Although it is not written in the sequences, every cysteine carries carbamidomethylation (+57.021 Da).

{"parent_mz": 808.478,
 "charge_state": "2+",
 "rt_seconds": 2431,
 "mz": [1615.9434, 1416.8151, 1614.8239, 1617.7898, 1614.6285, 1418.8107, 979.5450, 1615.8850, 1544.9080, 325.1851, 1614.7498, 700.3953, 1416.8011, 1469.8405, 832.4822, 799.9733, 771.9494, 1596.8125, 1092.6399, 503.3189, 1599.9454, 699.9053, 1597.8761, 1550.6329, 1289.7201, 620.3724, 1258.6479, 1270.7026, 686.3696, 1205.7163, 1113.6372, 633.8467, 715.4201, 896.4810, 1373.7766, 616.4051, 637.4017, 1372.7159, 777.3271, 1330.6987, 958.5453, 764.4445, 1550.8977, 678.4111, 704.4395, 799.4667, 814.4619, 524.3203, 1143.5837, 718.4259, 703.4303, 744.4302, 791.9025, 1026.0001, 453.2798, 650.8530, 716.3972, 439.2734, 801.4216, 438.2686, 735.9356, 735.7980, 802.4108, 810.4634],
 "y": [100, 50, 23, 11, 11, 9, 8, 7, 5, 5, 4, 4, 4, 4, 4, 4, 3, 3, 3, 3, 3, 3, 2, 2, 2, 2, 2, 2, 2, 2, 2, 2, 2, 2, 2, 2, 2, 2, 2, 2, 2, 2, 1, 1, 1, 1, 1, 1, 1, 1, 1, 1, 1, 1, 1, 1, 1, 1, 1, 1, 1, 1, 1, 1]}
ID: AKPNLIFESIKIDK
Confidence in the match: 99%
Modifications: none | Elemental formula: C75H126N18O21 | Bond coverage: 10 of 13 | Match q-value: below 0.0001 | Observed mass: 1614.941 Da | Stretches of unproven order: P3-N4, K11-D13
Marked peaks: 503.32 [y4], 616.41 [y5], 703.43 [y6], 832.48 [y7], 979.55 [y8], 1092.64 [y9], 1205.72 [y10], 1416.82 [y12], 1544.91 [y13], 524.32 [b5], 637.40 [b6], 1113.64 [b10], 1469.84 [b13], 814.46 [y7-H2O], 699.91 [y12-H2O²⁺], 700.40 [y12-NH3²⁺], 764.44 [y13-NH3²⁺], 620.37 [b6-NH3], 896.48 [b8-NH3], 799.47 [prec-H2O²⁺], 799.97 [prec-NH3²⁺], 1615.94 [prec], 325.19 [internal PNL], 438.27 [internal PNLI], 453.28 [internal KPNL]

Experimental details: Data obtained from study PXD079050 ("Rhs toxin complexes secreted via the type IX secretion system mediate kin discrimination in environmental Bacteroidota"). The sample is from Chryseobacterium nematophagum. Conditions of this sample: material: culture supernatant (secreted proteins); genotype: wild type; time: overnight culture; extract: TCA precipitation. Digestion was done with trypsin. Spectrometer: timsTOF HT.